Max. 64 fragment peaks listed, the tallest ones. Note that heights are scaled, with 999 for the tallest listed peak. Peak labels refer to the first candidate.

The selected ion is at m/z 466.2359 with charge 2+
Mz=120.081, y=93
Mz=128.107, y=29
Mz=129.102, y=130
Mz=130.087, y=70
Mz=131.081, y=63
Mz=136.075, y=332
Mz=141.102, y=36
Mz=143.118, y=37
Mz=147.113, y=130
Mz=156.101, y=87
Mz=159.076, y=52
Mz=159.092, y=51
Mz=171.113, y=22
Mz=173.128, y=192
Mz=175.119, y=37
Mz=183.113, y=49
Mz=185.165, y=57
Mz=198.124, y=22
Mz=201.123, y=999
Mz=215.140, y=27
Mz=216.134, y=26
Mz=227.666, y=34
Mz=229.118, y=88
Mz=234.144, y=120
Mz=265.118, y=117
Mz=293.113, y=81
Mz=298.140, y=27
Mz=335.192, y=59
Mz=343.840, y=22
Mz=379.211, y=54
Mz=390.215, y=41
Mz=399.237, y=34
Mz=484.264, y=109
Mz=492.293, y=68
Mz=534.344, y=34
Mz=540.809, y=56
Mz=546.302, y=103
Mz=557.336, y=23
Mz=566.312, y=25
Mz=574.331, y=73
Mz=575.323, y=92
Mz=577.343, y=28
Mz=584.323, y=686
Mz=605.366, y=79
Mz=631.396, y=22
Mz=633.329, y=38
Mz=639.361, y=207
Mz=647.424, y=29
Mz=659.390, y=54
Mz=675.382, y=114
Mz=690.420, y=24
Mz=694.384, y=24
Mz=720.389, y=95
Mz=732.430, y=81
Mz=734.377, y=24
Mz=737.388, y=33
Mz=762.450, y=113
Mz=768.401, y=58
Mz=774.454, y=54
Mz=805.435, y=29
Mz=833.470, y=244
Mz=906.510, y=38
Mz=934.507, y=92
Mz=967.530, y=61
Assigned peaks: 175.119 y_1, 379.211 y_3, 492.293 y_4, 639.361 y_5, 768.401 y_6, 293.113 b_2, 265.118 a_2, 120.081 imm. F, 136.075 imm. Y
Best match: YEFLFGR
Certainty: 95%
Elemental formula: C46H62N10O11
Calculated monoisotopic mass: 930.4600 Da
Intensity explained: 17%
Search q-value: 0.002
Protein match: PH and SEC7 domain-containing protein 3 (PSD3, Q9NYI0)
Position in protein: 29-35
Order not shown by the fragments: F5-G6

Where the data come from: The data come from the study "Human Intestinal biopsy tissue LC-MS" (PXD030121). Taxon: Homo sapiens. Sample details: material: colon biopsy tissue; clinical group: severe ulcerative colitis; treatment: none (no infliximab history). The protease here was trypsin. The peptide ions were fragmented by HCD; the mass spectrometer was Orbitrap Exploris 480.